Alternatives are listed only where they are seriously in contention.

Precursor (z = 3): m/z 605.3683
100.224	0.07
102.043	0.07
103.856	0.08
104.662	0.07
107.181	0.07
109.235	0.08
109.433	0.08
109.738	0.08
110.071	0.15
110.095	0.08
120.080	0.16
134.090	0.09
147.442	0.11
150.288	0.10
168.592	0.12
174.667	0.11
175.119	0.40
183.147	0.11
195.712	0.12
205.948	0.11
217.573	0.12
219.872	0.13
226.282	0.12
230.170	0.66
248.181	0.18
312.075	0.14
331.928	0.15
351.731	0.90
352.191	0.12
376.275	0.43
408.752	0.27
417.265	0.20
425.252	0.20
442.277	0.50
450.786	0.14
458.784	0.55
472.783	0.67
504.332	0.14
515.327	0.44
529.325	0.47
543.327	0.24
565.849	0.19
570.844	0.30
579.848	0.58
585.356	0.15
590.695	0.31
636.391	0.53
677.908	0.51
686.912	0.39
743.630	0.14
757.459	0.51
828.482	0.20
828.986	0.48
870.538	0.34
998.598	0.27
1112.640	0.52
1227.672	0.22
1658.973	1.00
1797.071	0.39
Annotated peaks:
- y1 +R, 175.119
- y4 +PIG, 442.277
- y5 +T, 543.327
- y7 +TL, 757.459
- y8 +L, 870.538
- y9 +Q, 998.598
- y10 +N, 1112.640
- y11 +D, 1227.672
- b2++ +[TMT6plex]-K[TMT6plex]D, 351.731
- b3++ +N, 408.752
- b4++ +Q, 472.783
- b5++ +L, 529.325
- b6++ +T, 579.848
- b7++ +L, 636.391
- b8++ +T, 686.912
- y4-NH3, 425.252
- b6-H2O++, 570.844
- b8-H2O++, 677.908
- intact tag, 230.170
Peptide call: [TMT6plex]-K[TMT6plex]DNQLTLTPIGR
Confidence in the match: high
Close rivals: none close
Elemental formula: C74[13C]8H142N20[15N]2O23 | Calculated monoisotopic mass: 1813.0827 Da | Error: +0.2 ppm | Bonds covered: 9 of 11 | Neutral mass: 1813.083 Da | Order taken from the database: P9-G11

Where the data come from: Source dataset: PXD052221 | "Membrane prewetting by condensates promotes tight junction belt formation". The origin of the sample is Canis lupus familiaris. The sample: strain: MDCK-II. The peptides come from proteins digested with trypsin. Measured on Orbitrap Fusion Lumos.